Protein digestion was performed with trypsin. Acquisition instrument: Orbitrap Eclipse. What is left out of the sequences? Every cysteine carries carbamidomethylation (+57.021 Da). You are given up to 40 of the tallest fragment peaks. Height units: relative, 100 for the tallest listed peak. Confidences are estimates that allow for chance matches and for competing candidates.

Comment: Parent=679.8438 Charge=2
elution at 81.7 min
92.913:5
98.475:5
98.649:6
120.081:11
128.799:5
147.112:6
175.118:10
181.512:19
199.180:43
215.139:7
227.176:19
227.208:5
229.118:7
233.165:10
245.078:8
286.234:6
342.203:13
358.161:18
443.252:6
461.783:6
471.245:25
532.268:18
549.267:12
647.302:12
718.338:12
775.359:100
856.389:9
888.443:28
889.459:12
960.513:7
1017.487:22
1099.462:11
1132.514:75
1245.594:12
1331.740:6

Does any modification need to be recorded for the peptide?
Negative.

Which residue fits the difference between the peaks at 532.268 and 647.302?
The spacing of 115.034 matches aspartate (D), whose residue mass is 115.027.

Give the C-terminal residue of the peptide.
Arginine, symbol R.

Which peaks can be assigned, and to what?
- y1, 175.118
- a2, 199.180
- b2, 227.176
- int(LD), 229.118
- int(DE), 245.078
- b3, 342.203
- int(LDE), 358.161
- a4, 443.252
- b4, 471.245
- y4, 532.268
- y5, 647.302
- y6, 718.338
- y7, 775.359
- y8, 888.443
- y9, 1017.487
- y10, 1132.514
- y11, 1245.594

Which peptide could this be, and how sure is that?
* ILDEIGADIEDR	0.99

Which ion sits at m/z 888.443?
The peak at m/z 888.443 is y8: the last 8 residues (IGADIEDR), charge 1+.